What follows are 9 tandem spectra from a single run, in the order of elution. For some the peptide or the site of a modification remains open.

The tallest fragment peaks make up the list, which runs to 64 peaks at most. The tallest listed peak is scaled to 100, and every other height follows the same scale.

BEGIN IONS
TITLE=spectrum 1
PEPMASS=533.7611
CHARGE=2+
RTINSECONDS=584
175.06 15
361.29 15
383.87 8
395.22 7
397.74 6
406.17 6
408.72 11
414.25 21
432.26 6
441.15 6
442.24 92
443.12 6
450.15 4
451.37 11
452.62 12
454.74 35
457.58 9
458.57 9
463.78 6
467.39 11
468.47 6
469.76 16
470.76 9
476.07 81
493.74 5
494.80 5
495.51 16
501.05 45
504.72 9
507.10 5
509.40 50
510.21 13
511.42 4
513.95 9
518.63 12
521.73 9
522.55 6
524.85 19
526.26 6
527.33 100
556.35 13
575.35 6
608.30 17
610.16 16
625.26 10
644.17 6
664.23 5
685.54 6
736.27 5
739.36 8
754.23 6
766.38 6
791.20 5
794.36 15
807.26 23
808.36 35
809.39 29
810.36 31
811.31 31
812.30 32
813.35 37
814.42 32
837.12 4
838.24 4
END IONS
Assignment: not identified

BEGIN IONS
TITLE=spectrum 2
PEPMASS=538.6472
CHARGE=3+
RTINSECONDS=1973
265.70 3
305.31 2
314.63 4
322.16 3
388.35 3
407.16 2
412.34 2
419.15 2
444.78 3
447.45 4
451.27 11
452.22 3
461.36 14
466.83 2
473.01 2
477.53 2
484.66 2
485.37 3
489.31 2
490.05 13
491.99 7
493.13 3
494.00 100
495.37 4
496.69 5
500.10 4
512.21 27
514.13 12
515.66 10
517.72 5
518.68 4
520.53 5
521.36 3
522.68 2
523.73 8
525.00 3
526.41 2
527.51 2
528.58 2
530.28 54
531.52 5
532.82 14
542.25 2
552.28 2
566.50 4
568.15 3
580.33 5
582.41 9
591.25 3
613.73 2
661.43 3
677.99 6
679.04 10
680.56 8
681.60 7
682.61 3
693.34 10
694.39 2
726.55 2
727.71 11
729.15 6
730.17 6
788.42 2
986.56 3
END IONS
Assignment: (tmtpro)-RS(ph)PPVLEK(tmtpro) (0.40)
Matched peaks:
  265.70 b2-H3PO4(2+)
  451.27 y1
  452.22 y1 M+1
  461.36 b1 or b5(2+)
  494.00 y6(2+)
  517.72 b6(2+)
  530.28 b2-H3PO4
  532.82 parent-H2O(3+)
  580.33 y2
  582.41 b7(2+)
  693.34 y3
  694.39 y3 M+1
  986.56 y6

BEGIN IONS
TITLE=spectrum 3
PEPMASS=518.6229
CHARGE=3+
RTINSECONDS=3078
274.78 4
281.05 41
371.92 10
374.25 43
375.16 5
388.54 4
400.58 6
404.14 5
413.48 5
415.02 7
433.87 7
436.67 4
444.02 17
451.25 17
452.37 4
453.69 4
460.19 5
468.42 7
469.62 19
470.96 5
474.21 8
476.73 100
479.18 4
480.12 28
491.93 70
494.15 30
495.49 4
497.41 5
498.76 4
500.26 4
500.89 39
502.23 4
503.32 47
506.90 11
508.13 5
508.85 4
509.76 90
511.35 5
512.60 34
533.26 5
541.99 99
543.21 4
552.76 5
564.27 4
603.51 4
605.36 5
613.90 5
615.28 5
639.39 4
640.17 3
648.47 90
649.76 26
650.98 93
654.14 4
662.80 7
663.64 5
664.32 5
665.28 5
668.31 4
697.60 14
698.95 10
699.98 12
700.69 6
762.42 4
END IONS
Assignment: unassigned

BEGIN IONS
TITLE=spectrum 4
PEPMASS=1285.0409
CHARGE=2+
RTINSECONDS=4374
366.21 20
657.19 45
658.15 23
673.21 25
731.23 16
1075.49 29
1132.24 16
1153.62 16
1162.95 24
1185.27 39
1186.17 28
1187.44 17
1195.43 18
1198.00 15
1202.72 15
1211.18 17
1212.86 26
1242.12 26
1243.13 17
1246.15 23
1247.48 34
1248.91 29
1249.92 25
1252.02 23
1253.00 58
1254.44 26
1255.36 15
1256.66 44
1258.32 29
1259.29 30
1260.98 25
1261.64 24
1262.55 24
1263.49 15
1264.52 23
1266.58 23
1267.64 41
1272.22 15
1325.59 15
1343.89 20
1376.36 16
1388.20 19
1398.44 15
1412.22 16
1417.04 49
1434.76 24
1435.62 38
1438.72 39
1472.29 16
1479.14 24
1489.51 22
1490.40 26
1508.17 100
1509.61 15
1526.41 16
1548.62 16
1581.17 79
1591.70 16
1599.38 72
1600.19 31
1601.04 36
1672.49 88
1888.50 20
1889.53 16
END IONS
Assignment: no peptide assigned

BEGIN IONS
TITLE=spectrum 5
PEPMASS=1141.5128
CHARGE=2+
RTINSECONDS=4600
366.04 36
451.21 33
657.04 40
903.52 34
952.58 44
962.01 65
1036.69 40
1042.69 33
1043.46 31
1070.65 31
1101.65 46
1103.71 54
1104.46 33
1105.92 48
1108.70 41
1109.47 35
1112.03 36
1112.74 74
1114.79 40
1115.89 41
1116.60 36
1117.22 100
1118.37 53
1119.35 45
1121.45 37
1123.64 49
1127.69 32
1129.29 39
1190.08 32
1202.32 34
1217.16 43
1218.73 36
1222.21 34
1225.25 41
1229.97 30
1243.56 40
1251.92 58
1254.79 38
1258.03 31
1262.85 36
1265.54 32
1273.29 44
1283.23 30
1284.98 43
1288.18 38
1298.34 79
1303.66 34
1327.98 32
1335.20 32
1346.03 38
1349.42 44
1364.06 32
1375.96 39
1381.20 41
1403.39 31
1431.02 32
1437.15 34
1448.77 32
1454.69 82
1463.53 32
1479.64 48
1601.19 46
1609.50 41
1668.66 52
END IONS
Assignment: unassigned

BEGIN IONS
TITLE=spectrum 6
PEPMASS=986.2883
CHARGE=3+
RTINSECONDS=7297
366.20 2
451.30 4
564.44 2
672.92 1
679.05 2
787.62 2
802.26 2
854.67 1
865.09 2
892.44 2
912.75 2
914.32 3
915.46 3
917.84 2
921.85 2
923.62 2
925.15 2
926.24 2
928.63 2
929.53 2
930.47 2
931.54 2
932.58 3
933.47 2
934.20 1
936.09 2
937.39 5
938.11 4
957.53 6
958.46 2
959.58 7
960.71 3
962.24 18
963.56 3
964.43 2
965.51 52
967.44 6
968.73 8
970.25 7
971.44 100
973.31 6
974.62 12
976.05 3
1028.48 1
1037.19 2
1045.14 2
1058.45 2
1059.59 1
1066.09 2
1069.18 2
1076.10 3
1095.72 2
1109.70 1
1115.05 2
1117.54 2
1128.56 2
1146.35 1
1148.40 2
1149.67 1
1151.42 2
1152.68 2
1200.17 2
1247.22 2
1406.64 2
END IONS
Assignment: no peptide assigned

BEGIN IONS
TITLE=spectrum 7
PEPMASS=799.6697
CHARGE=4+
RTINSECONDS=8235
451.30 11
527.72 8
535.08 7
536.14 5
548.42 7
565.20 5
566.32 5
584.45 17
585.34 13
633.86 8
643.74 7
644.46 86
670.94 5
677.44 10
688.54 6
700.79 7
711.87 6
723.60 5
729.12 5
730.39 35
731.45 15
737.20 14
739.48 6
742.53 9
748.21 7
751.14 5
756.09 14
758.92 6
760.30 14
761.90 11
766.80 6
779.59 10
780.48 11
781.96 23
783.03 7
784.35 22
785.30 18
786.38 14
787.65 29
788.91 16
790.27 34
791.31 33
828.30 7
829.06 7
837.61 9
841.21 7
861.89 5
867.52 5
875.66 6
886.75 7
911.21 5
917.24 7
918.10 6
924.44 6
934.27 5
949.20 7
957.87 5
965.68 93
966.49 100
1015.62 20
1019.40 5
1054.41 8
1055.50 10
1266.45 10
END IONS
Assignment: no confident match

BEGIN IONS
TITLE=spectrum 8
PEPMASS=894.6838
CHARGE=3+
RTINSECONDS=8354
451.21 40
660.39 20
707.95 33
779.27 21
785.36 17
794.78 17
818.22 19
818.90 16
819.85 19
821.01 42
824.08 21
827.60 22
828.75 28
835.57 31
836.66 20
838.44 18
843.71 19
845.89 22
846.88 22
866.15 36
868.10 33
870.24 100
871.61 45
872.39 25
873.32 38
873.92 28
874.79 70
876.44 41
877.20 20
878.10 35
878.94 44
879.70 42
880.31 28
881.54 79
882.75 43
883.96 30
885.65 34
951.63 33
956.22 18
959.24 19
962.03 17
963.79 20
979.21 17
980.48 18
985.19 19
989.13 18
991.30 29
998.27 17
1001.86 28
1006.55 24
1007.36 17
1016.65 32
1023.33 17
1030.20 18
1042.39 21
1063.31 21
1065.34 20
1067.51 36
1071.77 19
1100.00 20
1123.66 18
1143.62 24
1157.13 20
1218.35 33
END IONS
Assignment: unassigned

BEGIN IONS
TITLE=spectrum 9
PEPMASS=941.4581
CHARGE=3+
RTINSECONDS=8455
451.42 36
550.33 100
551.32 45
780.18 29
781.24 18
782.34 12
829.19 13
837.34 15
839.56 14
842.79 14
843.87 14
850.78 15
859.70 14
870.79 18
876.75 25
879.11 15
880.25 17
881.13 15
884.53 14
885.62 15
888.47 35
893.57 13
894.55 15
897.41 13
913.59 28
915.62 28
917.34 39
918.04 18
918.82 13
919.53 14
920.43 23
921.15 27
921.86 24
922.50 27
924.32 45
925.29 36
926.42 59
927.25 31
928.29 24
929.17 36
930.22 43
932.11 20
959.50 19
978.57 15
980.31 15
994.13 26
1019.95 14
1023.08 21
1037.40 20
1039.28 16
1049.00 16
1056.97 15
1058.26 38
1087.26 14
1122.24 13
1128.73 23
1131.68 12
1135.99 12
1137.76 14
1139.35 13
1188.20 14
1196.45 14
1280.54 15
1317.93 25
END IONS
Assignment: (ac)-M(ox)EDFQASEETAFVVDEVSSIVK(tmtpro) (0.65)
Matched peaks:
  451.42 y1
  550.33 y2
  551.32 y2 M+1
  780.18 b6
  781.24 b6 M+1
  837.34 y5
  919.53 y6-NH3
  978.57 y15(2+)

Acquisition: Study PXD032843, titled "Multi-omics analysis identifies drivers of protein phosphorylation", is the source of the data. Sample species: Mus musculus. The peptides come from proteins digested with trypsin. Peptide fragmentation: CID. Fragments were measured at unit resolution, so match them within 0.5 m/z.